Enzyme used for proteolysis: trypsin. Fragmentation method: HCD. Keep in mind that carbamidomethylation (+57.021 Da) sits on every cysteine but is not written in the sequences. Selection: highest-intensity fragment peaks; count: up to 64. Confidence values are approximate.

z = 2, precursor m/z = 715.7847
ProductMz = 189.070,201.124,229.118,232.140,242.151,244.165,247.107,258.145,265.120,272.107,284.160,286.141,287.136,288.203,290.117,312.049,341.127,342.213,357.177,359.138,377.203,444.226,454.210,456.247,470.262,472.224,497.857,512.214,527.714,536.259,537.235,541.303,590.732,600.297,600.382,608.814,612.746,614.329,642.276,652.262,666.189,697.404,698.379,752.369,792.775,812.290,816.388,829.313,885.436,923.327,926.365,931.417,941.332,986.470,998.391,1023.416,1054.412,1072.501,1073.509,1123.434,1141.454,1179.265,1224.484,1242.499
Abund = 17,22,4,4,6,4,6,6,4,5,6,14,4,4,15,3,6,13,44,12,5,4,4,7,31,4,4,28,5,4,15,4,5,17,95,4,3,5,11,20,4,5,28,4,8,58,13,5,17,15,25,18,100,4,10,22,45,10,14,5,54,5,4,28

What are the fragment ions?
189.070 = b2, 201.124 = SL internal, 258.145 = y2-H2O, 272.107 = b3-H2O, 290.117 = b3, 359.138 = b4-H2O, 377.203 = y3, 472.224 = b5-H2O, 527.714 = y8²⁺, 537.235 = y4, 612.746 = y10-H2O²⁺, 652.262 = y5, 812.290 = y6, 923.327 = y7-H2O, 941.332 = y7, 1054.412 = y8, 1123.434 = y9-H2O, 1141.454 = y9, 1224.484 = y10-H2O, 1242.499 = y10

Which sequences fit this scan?
GMTSLQ[Deamidated]CDCTEK [99%]

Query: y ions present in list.
y3, y4, y5, y6, y7, y8, y9 and y10.